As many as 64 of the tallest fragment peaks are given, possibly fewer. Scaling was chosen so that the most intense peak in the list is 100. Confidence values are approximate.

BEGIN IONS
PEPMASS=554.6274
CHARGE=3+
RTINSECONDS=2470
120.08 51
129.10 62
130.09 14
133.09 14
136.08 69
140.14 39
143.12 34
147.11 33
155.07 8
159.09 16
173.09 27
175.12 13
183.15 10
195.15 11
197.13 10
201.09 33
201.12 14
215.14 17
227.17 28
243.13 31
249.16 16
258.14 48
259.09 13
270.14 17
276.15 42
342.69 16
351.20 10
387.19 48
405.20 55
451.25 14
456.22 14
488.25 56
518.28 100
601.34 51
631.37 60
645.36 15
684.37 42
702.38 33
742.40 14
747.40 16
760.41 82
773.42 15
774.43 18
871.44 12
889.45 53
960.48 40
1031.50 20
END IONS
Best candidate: KMLDITAEELLEEK - 0.99
Mods: none; Calculated mass: 1660.8593 Da; Matched intensity: 73%; Cleavages seen: 10 of 13; Precursor neutral mass: 1660.860 Da; Order not fixed by the main ion series: K1-D4
Fragment assignments: 518.28 is y4; 760.41 is y6; 129.10 is y1-H2O; 631.37 is y5; 488.25 is b4; 405.20 is y3; 889.45 is y7; 601.34 is b5; 258.14 is y2-H2O; 387.19 is y3-H2O; 684.37 is b6-H2O; 276.15 is y2; 960.48 is y8; 702.38 is b6; 201.09 is internal AE; 147.11 is y1; 243.13 is internal EL; 227.17 is internal LL; 173.09 is internal TA; 1031.50 is b9; 215.14 is internal IT; 342.69 is b6-H2O++; 773.42 is b7; 130.09 is y1-NH3; 742.40 is y6-H2O; 259.09 is internal EE; 871.44 is y7-H2O; 197.13 is internal IT-H2O

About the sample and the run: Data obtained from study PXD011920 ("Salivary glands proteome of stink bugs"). Conditions of this sample: material: salivary glands (mature females); extract: soluble protein, trypsin digest. Enzymatic digestion was performed using trypsin. The instrument was Q Exactive Plus.